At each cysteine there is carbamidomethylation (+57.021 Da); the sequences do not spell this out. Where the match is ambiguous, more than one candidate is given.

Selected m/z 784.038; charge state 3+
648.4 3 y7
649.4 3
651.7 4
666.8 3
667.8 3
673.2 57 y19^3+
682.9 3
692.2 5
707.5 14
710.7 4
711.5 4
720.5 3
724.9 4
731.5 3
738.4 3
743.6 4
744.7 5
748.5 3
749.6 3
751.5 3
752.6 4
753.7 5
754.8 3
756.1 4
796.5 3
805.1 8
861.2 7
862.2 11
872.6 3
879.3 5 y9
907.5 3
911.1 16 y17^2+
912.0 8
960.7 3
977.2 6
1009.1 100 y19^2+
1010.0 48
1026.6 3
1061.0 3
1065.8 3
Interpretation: YGIPVVLCGHDLM(+15.99)ACAQTGSGK [90%]
PTMs: oxidation on M13
Matched intensity: 48%
Backbone bonds with an ion: 4 of 21
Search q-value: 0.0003
From protein: Probable eukaryotic initiation factor 4A (TCDM_00483, V5BS80)
Residues the ladder does not order: Y1-I3, P4-V5, V6-M13, A14-C15, A16-K22

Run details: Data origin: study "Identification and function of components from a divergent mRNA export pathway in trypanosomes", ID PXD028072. The sample was prepared from Trypanosoma cruzi Dm28c. Recorded for this sample: strain: Dm28c; genotype: wild type. Proteins were digested with trypsin. Which instrument? LTQ Orbitrap XL ETD. Expect fragment mass errors of up to 0.5 m/z.